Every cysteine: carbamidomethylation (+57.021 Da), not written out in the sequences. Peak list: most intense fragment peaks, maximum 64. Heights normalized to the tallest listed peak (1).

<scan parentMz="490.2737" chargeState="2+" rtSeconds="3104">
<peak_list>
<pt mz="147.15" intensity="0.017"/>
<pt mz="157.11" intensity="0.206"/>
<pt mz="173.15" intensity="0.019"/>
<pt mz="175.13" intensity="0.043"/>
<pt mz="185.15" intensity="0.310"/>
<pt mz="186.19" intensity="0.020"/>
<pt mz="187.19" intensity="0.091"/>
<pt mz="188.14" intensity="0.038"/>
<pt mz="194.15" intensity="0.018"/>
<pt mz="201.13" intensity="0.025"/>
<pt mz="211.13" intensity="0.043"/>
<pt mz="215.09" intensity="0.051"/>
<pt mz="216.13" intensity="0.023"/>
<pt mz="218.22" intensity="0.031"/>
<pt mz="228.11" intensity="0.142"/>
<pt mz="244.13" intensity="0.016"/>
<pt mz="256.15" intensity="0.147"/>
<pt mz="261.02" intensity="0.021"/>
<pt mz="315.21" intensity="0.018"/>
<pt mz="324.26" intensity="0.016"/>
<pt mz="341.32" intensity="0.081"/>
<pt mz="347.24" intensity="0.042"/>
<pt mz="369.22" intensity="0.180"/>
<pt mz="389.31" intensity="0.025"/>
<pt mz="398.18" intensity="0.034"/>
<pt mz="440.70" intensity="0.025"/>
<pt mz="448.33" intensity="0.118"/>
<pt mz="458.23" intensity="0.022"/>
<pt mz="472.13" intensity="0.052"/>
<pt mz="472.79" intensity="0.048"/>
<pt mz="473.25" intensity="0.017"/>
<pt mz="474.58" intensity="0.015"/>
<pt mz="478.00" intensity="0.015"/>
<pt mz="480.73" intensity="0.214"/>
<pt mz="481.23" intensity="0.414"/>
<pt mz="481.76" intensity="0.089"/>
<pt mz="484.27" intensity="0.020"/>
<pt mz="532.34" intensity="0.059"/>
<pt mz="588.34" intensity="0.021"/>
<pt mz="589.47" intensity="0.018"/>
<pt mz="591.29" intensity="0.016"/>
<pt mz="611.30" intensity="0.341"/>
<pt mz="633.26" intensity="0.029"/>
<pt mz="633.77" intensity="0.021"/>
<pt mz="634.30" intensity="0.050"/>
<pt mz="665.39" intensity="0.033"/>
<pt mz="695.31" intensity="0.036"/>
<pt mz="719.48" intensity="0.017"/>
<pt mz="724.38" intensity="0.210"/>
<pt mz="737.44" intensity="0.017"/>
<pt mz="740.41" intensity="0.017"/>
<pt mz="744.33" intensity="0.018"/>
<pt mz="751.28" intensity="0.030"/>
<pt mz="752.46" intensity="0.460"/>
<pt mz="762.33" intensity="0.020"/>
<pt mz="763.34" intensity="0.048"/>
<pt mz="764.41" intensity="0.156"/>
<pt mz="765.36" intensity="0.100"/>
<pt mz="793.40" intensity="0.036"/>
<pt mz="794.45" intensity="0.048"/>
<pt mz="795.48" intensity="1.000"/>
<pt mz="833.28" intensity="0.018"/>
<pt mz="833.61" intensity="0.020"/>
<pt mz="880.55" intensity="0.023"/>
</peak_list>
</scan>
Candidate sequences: {"AIALYTEAK": "99%"}
PTMs: none
Explained intensity: 61%
Cleavages seen: 7 of 8
From protein: glutamine--tRNA ligase (AB1Y20_008785, A0AB34ITD5)
Position in protein: 44-52
Taxon: Prymnesium parvum
Ion assignments: {"147.15": "y1", "157.11": "a2", "185.15": "b2", "201.13": "y2-NH3", "218.22": "y2", "228.11": "a3", "256.15": "b3", "341.32": "a4", "347.24": "y3", "369.22": "b4", "398.18": "y7 2+", "448.33": "y4", "481.23": "prec-H2O 2+", "532.34": "b5", "611.30": "y5", "633.26": "b6", "724.38": "y6", "795.48": "y7"}

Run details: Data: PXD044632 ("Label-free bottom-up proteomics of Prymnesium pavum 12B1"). Material from Prymnesium parvum was analysed. The sample: strain: 12B1; material: lyophilized cell pellet; extract: tryptic peptides (urea/SDS lysate). Enzyme: trypsin. The fragmentation method was CID, and the measurements were made on Orbitrap Fusion. MS2 resolution: low (0.5 m/z tolerance).